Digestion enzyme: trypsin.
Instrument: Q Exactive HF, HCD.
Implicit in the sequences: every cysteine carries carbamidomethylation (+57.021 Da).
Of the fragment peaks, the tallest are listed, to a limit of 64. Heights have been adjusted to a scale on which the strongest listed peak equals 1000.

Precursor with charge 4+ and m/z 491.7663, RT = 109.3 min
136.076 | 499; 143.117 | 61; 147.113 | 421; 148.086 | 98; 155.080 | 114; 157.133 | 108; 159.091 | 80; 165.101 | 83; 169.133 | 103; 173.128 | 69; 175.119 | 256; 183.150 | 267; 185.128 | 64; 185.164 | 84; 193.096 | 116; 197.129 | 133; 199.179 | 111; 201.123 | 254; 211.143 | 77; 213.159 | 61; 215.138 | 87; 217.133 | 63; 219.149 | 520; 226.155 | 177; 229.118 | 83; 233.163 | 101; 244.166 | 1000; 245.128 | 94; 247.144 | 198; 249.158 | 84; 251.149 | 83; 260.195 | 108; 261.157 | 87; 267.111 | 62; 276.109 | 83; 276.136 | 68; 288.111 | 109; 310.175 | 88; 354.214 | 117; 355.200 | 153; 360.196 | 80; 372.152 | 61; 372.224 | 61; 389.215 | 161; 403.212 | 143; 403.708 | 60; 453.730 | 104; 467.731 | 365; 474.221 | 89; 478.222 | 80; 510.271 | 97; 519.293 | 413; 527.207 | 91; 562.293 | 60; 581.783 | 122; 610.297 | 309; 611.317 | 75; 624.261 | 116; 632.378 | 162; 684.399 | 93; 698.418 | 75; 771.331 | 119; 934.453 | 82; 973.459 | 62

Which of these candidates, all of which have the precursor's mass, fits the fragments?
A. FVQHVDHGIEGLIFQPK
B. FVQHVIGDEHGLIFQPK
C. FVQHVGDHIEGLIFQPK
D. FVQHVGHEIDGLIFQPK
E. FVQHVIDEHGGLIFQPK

Best fit: D
Count the b and y ions that match: 8 for A, 8 for B, 8 for C, 11 for D and 8 for E.

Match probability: 99%
Peak labels: y1 (147.11), internal ID-CO (201.12), a2 (219.15), y2-H2O (226.16), internal ID (229.12), y2 (244.17), b2 (247.14), internal HE (267.11), internal FQ (276.14), y3-H2O (354.21), y3-NH3 (355.20), y3 (372.22), b7^2 (403.21), b8^2 (467.73), y4 (519.29), b10^2 (581.78), b11^2 (610.30), y5 (632.38), b8 (934.45)